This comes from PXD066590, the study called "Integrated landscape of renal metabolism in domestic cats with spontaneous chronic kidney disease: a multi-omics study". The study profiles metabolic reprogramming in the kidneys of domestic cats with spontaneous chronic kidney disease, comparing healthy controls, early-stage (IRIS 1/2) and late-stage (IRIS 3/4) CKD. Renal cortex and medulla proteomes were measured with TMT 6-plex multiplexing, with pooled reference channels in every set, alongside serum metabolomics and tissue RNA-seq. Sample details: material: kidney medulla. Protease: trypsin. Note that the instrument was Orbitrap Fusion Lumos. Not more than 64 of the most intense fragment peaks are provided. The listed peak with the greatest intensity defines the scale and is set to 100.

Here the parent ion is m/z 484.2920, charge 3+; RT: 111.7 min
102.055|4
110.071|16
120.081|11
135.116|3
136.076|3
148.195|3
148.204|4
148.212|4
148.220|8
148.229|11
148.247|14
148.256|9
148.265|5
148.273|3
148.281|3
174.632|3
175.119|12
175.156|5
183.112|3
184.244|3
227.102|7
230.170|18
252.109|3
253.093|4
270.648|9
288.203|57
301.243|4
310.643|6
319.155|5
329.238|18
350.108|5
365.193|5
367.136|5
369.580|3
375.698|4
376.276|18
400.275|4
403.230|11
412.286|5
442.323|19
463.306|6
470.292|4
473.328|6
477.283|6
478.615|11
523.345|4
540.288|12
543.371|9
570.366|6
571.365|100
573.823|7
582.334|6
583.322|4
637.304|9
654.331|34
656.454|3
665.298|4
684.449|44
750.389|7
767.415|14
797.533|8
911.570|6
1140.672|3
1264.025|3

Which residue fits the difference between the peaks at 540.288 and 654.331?
With a residue mass of 114.043, asparagine (N) matches the gap of 114.043.

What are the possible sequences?
[TMT6plex]-VLEILNHDLR
Confidence in the match: very high, 99%

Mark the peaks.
{"y1 +R": 175.119, "y2 +L": 288.203, "y3 +D": 403.230, "y4 +H": 540.288, "y4++": 270.648, "y5 +N": 654.331, "y6 +L": 767.415, "b1 +[TMT6plex]-V": 329.238, "b2 +L": 442.323, "b3 +E": 571.365, "b4 +I": 684.449, "b5 +L": 797.533, "b6 +N": 911.570, "b8++ +HD": 582.334, "y5-NH3": 637.304, "y5-NH3++": 319.155, "y6-NH3": 750.389, "y6-NH3++": 375.698, "b8-NH3++": 573.823, "a1": 301.243, "a3": 543.371, "a4": 656.454, "precursor-NH3+++": 478.615, "int NH": 252.109, "int HD": 253.093, "int LNH": 365.193, "int NHD": 367.136, "immonium E": 102.055, "immonium H": 110.071, "tag ion": 230.170}

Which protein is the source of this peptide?
Lariat debranching enzyme C-terminal domain-containing protein (DBR1, A0ABI7Y9H4), residues 327 to 336.

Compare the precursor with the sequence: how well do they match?
That is an error of +2.4 ppm, since the calculated m/z is 484.2908.

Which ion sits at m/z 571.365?
The peak at m/z 571.365 is b3: the first 3 residues (VLE), charge 1+.

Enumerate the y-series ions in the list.
y1, y2, y3, y4, y5 and y6.